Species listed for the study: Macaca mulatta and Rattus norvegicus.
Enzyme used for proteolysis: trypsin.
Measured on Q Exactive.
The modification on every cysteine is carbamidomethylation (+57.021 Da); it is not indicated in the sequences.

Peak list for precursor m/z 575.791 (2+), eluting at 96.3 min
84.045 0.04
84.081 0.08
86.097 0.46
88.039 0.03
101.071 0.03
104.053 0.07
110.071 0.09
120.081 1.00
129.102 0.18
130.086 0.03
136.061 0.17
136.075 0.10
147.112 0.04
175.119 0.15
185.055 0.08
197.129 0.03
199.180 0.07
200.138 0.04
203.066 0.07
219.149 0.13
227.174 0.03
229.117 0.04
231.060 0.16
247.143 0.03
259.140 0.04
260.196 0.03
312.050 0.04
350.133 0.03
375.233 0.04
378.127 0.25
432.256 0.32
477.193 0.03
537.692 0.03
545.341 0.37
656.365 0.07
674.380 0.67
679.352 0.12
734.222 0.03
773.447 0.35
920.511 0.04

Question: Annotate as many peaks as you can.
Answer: 84.045: immonium E-H2O, 86.097: immonium L/I, 88.039: a1, 120.081: immonium F, 175.119: y1, 203.066: a2, 219.149: internal-FV-CO, 229.117: internal-VE, 231.060: b2, 247.143: internal-FV, 259.140: y2-NH3, 350.133: a3, 375.233: y3, 378.127: b3, 432.256: y4, 477.193: b4, 545.341: y5, 656.365: y6-H2O, 674.380: y6, 773.447: y7, 920.511: y8

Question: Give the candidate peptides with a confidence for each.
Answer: DDFVELGVTR, probability 99%

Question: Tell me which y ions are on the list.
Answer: y1, y3, y4, y5, y6, y7 and y8.

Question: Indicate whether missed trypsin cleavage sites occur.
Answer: No missed cleavages.